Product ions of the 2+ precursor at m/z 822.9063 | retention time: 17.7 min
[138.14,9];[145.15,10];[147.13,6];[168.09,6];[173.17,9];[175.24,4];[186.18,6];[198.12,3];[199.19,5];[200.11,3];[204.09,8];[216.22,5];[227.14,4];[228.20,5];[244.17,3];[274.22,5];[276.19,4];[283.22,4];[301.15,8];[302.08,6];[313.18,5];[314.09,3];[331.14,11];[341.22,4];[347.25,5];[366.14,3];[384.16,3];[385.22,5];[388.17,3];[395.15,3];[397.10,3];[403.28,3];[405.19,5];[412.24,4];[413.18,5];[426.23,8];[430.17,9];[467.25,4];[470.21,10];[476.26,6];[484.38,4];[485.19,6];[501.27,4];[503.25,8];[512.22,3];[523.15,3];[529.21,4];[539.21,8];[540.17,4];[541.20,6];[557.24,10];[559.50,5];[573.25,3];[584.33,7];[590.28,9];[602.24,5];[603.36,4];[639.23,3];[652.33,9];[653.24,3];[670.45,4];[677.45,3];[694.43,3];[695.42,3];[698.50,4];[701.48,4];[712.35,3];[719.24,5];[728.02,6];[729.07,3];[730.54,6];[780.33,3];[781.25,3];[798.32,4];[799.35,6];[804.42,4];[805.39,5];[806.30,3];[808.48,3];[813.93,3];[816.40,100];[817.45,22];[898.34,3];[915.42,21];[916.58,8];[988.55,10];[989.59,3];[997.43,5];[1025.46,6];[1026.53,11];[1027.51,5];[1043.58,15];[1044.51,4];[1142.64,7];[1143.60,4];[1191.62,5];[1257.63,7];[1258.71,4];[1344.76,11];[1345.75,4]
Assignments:
m/z 145.15: a2
m/z 147.13: y1
m/z 173.17: b2
m/z 283.22: b3-H2O
m/z 301.15: b3
m/z 347.25: y3
m/z 388.17: b4
m/z 476.26: y4
m/z 485.19: b5-H2O
m/z 503.25: b5
m/z 584.33: b6-H2O
m/z 590.28: y5
m/z 602.24: b6
m/z 712.35: b7-H2O
m/z 798.32: y7-H2O
m/z 816.40: y7
m/z 817.45: y7 isotope
m/z 915.42: y8
m/z 916.58: y8 isotope
m/z 1025.46: y9-H2O
m/z 1026.53: y9-NH3
m/z 1043.58: y9
m/z 1044.51: y9 isotope
m/z 1142.64: y10
m/z 1143.60: y10 isotope
m/z 1257.63: y11
m/z 1258.71: y11 isotope
m/z 1344.76: y12
m/z 1345.75: y12 isotope
Assignment: TAQSDVQVPENESIK
Estimated probability: 99%
PTMs: none | Molecular formula: C68H113N19O28 | Error: -1.3 ppm | Cleavages seen: 11 of 14 | From protein: Junctional adhesion molecule A (F11r, O88792) | Measured neutral mass: 1643.798 Da | Specificity: one end was not made by the enzyme

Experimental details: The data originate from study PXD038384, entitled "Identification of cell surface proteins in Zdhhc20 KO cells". Material from Mus musculus was analysed. ZDHHC20, a palmitoyl transferase found in an shRNA screen to promote the metastatic outgrowth of pancreatic cancer cells, was knocked out by CRISPR/Cas9 in mouse pancreatic cancer cells. The cell surface proteome of the knockout cells was compared with that of the parental cells. The sample: material: pancreatic cancer cells; genotype: wild type (parental); extract: cell surface biotinylation enrichment. The protein sample was treated with trypsin for digestion. Fragmentation by HCD; spectra measured on Orbitrap Fusion Lumos. MS2 resolution: low (0.5 m/z tolerance).